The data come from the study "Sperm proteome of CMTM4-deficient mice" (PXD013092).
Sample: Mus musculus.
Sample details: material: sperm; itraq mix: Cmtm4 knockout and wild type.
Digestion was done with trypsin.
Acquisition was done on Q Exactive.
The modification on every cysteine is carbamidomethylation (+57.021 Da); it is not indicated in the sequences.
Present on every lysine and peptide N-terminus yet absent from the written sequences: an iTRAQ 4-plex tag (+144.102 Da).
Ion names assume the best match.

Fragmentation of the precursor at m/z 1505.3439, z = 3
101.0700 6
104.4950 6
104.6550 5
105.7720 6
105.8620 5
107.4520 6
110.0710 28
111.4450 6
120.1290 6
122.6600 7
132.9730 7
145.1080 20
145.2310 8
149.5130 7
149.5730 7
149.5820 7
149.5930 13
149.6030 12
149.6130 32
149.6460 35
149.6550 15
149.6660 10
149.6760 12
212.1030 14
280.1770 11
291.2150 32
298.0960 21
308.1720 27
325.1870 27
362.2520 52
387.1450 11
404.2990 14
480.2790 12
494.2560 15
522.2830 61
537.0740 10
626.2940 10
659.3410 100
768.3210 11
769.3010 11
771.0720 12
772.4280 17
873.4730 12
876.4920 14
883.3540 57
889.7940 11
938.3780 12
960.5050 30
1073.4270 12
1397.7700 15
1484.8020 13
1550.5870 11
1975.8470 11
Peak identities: [(101.07, "imm. Q"), (110.07, "imm. H"), (145.11, "tag ion"), (212.10, "internal-PN"), (280.18, "a1"), (291.22, "y1"), (298.10, "internal-CH"), (308.17, "b1"), (325.19, "internal-PNL"), (362.25, "y2"), (494.26, "b2"), (522.28, "y3"), (626.29, "a3"), (659.34, "y4"), (768.32, "b4"), (772.43, "y5"), (873.47, "y6"), (883.35, "b5"), (938.38, "b13(2+)"), (960.51, "y7"), (1397.77, "y11"), (1484.80, "y12")]
Assignment: YWCNDYQSHSENFCHVDCQELLSPNLISTIHCAK
Match confidence: probable, 90%
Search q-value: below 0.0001
Source protein: Lysozyme-like protein 6 (Lyzl6, Q9DA11)
Protein's organism: Mus musculus
Order not shown by the fragments: C3-N4, Y6-F13, C14-L22, P24-I27